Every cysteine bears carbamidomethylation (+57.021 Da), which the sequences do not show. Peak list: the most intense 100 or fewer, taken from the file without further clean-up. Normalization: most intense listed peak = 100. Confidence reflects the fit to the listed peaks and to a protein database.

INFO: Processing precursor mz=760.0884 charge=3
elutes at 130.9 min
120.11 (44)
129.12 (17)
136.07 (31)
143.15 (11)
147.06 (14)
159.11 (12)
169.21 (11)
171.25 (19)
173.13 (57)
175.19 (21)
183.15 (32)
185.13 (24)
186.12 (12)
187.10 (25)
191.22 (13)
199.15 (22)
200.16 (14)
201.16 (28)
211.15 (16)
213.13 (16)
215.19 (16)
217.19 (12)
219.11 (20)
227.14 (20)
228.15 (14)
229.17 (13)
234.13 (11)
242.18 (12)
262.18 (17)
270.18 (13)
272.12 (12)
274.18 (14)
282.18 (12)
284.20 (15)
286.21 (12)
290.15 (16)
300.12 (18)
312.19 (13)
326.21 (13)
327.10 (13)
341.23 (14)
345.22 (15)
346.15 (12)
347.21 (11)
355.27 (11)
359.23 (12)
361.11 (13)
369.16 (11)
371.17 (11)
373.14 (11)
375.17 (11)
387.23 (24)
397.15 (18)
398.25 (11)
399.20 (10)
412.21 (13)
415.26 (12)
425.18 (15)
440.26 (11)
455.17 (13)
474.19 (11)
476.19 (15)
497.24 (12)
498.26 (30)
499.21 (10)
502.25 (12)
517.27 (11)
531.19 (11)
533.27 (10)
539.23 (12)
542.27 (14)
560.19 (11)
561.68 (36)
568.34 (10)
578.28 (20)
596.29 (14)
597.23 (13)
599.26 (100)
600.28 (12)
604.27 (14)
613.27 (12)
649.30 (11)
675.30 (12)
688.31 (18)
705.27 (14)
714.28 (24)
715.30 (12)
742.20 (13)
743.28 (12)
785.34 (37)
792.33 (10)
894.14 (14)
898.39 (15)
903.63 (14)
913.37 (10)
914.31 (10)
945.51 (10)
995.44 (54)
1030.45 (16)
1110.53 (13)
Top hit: LGLGVGVIASMAVDPLADPDLVR (confidence 0.99)
PTMs: none
Molecular formula: C101H172N26O31S
Monoisotopic mass: 2277.2403 Da
Precursor mass error: +1.4 ppm
Observed mass: 2277.243 Da
Peak assignments: 175.19 -> y1, 274.18 -> y2, 387.23 -> y3, 502.25 -> y4, 599.26 -> y5, 714.28 -> y6, 785.34 -> y7, 898.39 -> y8, 995.44 -> y9, 498.26 -> y9²⁺, 1110.53 -> y10, 284.20 -> b3, 341.23 -> b4, 440.26 -> b5, 497.24 -> b6, 596.29 -> b7, 369.16 -> y3-H2O, 578.28 -> b7-H2O, 568.34 -> a7, 600.28 -> y5+i, 715.30 -> y6+i

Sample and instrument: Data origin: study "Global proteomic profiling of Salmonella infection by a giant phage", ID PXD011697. The specimen is from Salmonella phage SPN3US. Sample details: material: cells; medium: M9CA medium with glucose. Proteins were digested with trypsin. Which instrument? Orbitrap Fusion Lumos. Fragment tolerance: 0.5 m/z.